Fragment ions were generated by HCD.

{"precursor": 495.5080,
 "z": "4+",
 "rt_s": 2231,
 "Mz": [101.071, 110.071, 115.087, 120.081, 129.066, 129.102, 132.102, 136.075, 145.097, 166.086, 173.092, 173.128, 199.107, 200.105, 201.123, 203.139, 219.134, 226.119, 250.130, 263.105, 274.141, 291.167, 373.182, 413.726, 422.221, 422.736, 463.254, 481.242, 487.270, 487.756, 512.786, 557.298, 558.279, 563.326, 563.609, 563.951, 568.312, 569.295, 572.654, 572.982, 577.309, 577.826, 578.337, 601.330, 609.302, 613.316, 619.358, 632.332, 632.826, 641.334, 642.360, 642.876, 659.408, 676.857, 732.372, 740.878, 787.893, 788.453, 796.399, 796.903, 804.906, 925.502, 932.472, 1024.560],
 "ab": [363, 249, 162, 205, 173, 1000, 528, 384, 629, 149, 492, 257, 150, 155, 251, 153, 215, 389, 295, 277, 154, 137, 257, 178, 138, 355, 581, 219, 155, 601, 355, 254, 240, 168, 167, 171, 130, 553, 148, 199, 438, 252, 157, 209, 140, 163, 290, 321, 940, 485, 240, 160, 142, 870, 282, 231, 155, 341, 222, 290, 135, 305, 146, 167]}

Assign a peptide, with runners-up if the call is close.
{"TATPQQAQEVHEKLRGW": 0.99}

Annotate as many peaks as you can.
y(10)-NH3^2+ 632.826, y(11)^2+ 676.857, a(2) 145.097, y(7)^2+ 463.254, y(14)^3+ 569.295, b(2) 173.092, y(10)^2+ 641.334, y(9)^2+ 577.309, int. PQ 226.119, imm(Q) 101.071, y(8)^2+ 512.786, y(6) 788.453, y(10)-H2O^2+ 632.332, y(7) 925.502, y(13)-NH3^2+ iso1 796.903, y(12)-NH3^2+ 732.372, imm(H) 110.071, y(5)-NH3 642.360, y(12)^2+ 740.878, y(13)-NH3^2+ 796.399, b(5)-H2O 481.242, y(8) 1024.560, int. QA 200.105, b(3) 274.141, int. TP 199.107, y(5) 659.408, b(6)-H2O 609.302, y(13)^2+ 804.906, y(9)-H2O^2+ 568.312

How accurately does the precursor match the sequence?
Error +0.4 ppm vs. calculated m/z 495.5078.

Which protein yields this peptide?
Triosephosphate isomerase (TPI1, P60174), residues 176 to 192.

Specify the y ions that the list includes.
y5, y6, y7, y8, y9, y10, y11, y12, y13 and y14.

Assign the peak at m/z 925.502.
The identity of the m/z 925.502 peak is y(7): the last 7 residues (HEKLRGW), charge 1+.